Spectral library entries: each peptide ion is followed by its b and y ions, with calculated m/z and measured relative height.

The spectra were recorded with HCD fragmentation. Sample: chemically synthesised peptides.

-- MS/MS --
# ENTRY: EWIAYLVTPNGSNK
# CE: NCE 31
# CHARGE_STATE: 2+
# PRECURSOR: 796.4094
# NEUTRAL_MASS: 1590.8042
# Mass	Abundance	annotation
147.113	6	y1
261.156	6	y2
316.129	59	b2
348.188	18	y3
405.209	10	y4
429.213	19	b3
500.250	14	b4
519.252	3	y5
616.305	100	y6
663.314	9	b5
717.353	64	y7
776.398	4	b6
816.421	50	y8
929.505	56	y9
1092.568	44	y10
1163.605	48	y11
1276.690	14	y12

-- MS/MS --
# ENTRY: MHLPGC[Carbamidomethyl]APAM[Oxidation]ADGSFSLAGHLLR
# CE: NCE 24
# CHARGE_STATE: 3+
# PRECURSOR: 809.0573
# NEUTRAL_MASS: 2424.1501
# Mass	Abundance	annotation
175.119	3	y1
269.107	34	b2
269.677	1	y4++
288.203	1	y2
298.187	1	y5++
333.706	1	y6++
382.191	62	b3
390.248	1	y7++
401.287	2	y3
432.696	1	b8++
433.764	2	y8++
468.215	2	b9++
507.298	2	y9++
536.265	1	b5
538.346	2	y4
541.733	3	b10++
550.814	1	y10++
577.251	1	b11++
579.325	4	y11++
595.367	8	y5
634.765	1	b12++
636.838	2	y12++
663.275	2	b13++
666.405	6	y6
672.357	1	y13++
696.296	2	b6
706.791	2	b14++
745.875	2	y14++
767.333	7	b7
779.489	5	y7
780.326	1	b15++
823.842	2	b16++
829.920	8	y16++
865.438	3	y17++
866.521	7	y8
880.384	1	b17++
915.902	1	b18++
935.423	2	b9
944.413	1	b19++
945.453	1	y18++
973.964	3	y19++
1012.942	2	b20++
1013.589	4	y9
1022.491	100	y20++
1069.484	1	b21++
1079.033	18	y21++
1082.458	1	b10
1100.621	2	y10
1126.026	1	b22++
1147.562	1	y22++
1153.495	1	b11
1157.643	4	y11
1268.522	1	b12
1272.670	3	y12
1325.544	1	b13
1343.707	2	y13
1412.576	1	b14
1658.832	1	y16

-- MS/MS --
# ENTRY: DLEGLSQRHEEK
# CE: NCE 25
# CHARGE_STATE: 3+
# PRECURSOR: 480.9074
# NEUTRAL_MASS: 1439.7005
# Mass	Abundance	annotation
147.113	3	y1
229.118	14	b2
276.155	2	y2
358.161	1	b3
405.198	1	y3
415.182	1	b4
457.228	5	y7++
513.770	2	y8++
542.281	42	y9++
606.802	100	y10++
663.344	1	y11++
743.357	1	b7
913.449	1	y7

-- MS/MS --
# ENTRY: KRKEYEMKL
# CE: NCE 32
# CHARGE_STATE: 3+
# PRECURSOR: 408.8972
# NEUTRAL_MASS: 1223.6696
# Mass	Abundance	annotation
132.102	100	y1
260.197	43	y2
285.203	16	b2
391.237	9	y3
413.298	8	b3
417.727	28	b6++
483.247	30	b7++
542.341	16	b4
547.295	12	b8++
705.404	14	b5
834.447	55	b6
965.487	27	b7

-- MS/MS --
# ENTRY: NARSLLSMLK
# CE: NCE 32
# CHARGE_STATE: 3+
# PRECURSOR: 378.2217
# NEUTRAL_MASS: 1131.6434
# Mass	Abundance	annotation
147.113	90	y1
171.598	3	b3++
186.087	2	b2
215.114	3	b4++
239.638	2	y4++
260.197	78	y2
342.188	18	b3
391.237	20	y3
429.220	35	b4
474.289	3	y8++
478.269	100	y4
509.808	6	y9++
542.305	56	b5
591.353	20	y5
655.389	6	b6
742.421	4	b7

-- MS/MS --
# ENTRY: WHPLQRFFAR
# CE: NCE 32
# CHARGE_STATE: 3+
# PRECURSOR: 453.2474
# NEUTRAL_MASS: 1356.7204
# Mass	Abundance	annotation
175.119	6	y1
246.156	1	y2
270.650	1	y4++
324.146	18	b2
348.701	1	y5++
393.224	1	y3
412.730	1	y6++
469.272	2	y7++
517.798	100	y8++
534.282	1	b4
540.293	3	y4
586.328	7	y9++
592.312	1	b9++
662.341	1	b5
696.394	1	y5
824.453	1	y6

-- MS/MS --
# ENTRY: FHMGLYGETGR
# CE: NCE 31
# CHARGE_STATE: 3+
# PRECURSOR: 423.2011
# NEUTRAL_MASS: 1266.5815
# Mass	Abundance	annotation
167.098	2	y3++
175.119	14	y1
232.140	17	y2
285.135	36	b2
333.188	63	y3
341.661	1	y6++
375.176	2	b6++
416.175	13	b3
462.231	24	y4
473.197	26	b4
519.252	100	y5
586.281	30	b5
682.315	9	y6
749.344	2	b6
806.365	4	b7

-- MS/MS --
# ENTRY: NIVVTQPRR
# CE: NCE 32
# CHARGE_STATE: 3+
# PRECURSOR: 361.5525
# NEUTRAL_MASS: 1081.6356
# Mass	Abundance	annotation
175.119	85	y1
214.640	7	y3++
228.134	8	b2
278.669	4	y4++
327.203	8	b3
329.193	55	y5++
378.727	100	y6++
428.262	98	y7++
484.804	4	y8++
556.331	5	y4
657.379	18	y5
756.448	5	y6

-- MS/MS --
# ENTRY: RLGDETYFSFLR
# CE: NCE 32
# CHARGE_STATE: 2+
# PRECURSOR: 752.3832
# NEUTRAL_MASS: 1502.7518
# Mass	Abundance	annotation
175.119	69	y1
270.192	2	b2
288.203	2	y2
327.214	2	b3
435.271	2	y3
442.241	100	b4
522.303	6	y4
535.251	6	b9++
571.283	12	b5
669.372	5	y5
672.331	10	b6
832.435	9	y6
835.394	23	b7
933.483	28	y7
982.463	17	b8
1062.526	91	y8
1069.495	25	b9
1177.552	4	y9
1216.563	32	b10
1234.574	26	y10
1329.647	26	b11
1347.658	30	y11

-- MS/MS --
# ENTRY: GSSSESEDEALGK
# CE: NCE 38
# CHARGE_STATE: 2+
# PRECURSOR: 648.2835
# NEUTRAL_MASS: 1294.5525
# Mass	Abundance	annotation
145.061	25	b2
147.113	20	y1
204.134	100	y2
232.093	3	b3
317.218	58	y3
388.255	47	y4
517.298	25	y5
632.325	29	y6
761.368	22	y7
848.400	90	y8
977.442	26	y9
1064.474	19	y10
1151.506	7	y11

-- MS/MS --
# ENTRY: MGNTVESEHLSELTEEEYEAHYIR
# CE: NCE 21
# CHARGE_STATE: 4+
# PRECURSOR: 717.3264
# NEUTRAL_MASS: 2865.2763
# Mass	Abundance	annotation
175.119	4	y1
189.069	22	b2
288.203	3	y2
303.112	13	b3
330.185	2	y5++
404.160	11	b4
451.266	2	y3
476.238	5	y7++
493.206	5	b9++
503.228	8	b5
540.759	4	y8++
549.748	2	b10++
588.325	3	y4
605.280	3	y9++
657.785	5	b12++
659.362	3	y5
669.802	6	y10++
673.653	5	y16+++
714.327	5	b13++
720.326	10	y11++
745.678	18	y18+++
776.868	7	y12++
788.692	49	y19+++
821.715	44	y20+++
841.389	5	y13++
855.398	36	y21+++
884.905	17	y14++
893.412	36	y22+++
912.419	100	y23+++
951.468	2	y7
958.415	4	b17++
1182.535	4	y19++

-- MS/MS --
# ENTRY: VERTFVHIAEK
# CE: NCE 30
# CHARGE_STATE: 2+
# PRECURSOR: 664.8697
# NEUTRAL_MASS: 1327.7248
# Mass	Abundance	annotation
147.113	50	y1
276.155	35	y2
347.193	64	y3
435.235	100	b7++
460.277	22	y4
491.777	43	b8++
527.296	80	b9++
591.817	97	b10++
597.336	7	y5
633.336	9	b5
732.404	41	b6
869.463	60	b7
982.547	46	b8

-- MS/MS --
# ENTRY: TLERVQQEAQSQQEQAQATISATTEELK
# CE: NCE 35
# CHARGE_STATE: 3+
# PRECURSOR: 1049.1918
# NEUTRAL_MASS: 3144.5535
# Mass	Abundance	annotation
147.113	25	y1
215.139	30	b2
260.197	32	y2
389.239	25	y3
428.238	5	b7++
492.759	15	b8++
500.283	56	b4
518.282	24	y4
528.278	10	b9++
592.307	8	b10++
599.351	27	b5
619.330	37	y5
635.823	5	b11++
720.377	47	y6
727.410	67	b6
791.415	35	y7
855.468	51	b7
878.447	90	y8
892.432	4	b15++
984.511	100	b8
991.531	33	y9
1055.548	70	b9
1092.578	45	y10
1163.615	42	y11
1183.607	90	b10
1270.639	33	b11
1291.674	18	y12
1362.711	22	y13
1398.697	34	b12
1490.770	5	y14
1526.756	14	b13
1619.812	4	y15
1655.798	12	b14

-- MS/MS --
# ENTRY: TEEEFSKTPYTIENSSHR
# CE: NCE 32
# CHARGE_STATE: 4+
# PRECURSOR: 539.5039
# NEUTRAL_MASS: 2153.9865
# Mass	Abundance	annotation
175.119	35	y1
231.098	92	b2
300.646	10	y5++
312.178	10	y2
360.140	15	b3
365.167	13	y6++
399.210	21	y3
401.863	20	y10+++
421.709	18	y7++
472.233	18	y8++
478.244	7	y12+++
486.242	36	y4
489.183	9	b4
507.255	5	y13+++
525.243	8	b9++
553.765	7	y9++
556.278	11	y14+++
599.292	10	y15+++
600.285	88	y5
602.291	39	y10++
642.306	15	y16+++
652.815	16	y11++
716.863	13	y12++
729.327	100	y6
760.379	14	y13++
842.411	26	y7
943.459	25	y8
952.426	7	b8
1203.575	9	y10